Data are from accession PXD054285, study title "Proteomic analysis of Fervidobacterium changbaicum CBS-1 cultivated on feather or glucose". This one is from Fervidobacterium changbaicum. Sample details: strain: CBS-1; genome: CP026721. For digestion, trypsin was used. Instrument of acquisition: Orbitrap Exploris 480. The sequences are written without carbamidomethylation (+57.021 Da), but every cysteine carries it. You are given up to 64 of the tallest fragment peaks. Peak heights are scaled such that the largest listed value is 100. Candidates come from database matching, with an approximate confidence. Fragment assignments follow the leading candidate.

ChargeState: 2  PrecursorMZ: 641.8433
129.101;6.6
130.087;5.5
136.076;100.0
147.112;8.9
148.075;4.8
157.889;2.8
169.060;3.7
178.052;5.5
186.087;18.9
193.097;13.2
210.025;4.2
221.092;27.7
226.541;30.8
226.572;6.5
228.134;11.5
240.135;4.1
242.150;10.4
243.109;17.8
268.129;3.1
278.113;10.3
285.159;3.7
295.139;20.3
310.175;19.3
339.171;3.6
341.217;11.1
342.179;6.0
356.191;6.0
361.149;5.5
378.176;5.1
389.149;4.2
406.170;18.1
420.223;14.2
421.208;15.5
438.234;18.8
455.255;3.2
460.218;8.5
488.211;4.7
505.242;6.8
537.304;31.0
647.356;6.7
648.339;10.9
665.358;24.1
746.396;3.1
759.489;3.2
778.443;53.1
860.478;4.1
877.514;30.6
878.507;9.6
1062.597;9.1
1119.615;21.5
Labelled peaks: y1 (147.112), y2 (310.175), y3 (438.234), y4 (537.304), y5 (665.358), y6 (778.443), y7 (877.514), y9 (1062.597), y10 (1119.615), b2 (221.092), b3 (278.113), b4 (406.170), b5 (505.242), y1-H2O (129.101), y1-NH3 (130.087), y3-H2O (420.223), y3-NH3 (421.208), y5-NH3 (648.339), y7-NH3 (860.478), b4-NH3 (389.149), b5-NH3 (488.211), a2 (193.097), a4 (378.176), int(GQ) (186.087), int(QV) (228.134), int(LQ) (242.150), int(GGQ) (243.109), int(QVL) (341.217), int(GGQV) (342.179), int(QVQ) (356.191), Imm-Y (136.076)
Leading candidate: YGGQVLQVQYK (prob. 99%)
Modified residues: none | Chemical formula: C59H91N15O17 | Monoisotopic mass: 1281.6717 Da | Explained intensity: 80% | Backbone bonds with an ion: 10 of 10 | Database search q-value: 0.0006 | Protein: Branched-chain amino acid ABC transporter substrate-binding protein (CBS1_05025, A0ABX5QS27) | Order not fixed by the main ion series: none